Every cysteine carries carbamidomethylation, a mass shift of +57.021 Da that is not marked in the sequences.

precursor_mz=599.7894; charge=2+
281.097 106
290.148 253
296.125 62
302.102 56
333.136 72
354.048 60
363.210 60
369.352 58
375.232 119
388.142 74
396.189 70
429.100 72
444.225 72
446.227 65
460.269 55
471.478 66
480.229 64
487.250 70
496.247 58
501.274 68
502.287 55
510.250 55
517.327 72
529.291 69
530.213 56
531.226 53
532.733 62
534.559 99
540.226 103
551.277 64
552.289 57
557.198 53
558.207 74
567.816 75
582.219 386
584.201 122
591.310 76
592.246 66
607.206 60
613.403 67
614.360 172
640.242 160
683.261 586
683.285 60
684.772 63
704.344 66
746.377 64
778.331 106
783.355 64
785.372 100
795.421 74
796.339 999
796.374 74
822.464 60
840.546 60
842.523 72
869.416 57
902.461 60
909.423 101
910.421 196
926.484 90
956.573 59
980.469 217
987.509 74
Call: FAALLTSCCR
ID confidence: secure, 99%
Formula: C50H83N15O15S2
Monoisotopic mass: 1197.5634 Da
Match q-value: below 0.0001
Order taken from the database: F1-A2, S7-R10
Fragment matches:
  290.15 b3
  582.22 y4
  683.26 y5
  778.33 y6-H2O
  796.34 y6
  909.42 y7
  980.47 y8

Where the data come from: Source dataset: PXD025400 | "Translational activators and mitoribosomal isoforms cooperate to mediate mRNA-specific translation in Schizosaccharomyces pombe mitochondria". In terms of species, the sample is from Schizosaccharomyces pombe 927. The sample: material: mitochondria; extract: anti-cMyc immunoprecipitate. The digest was prepared with trypsin. Which instrument? timsTOF Pro.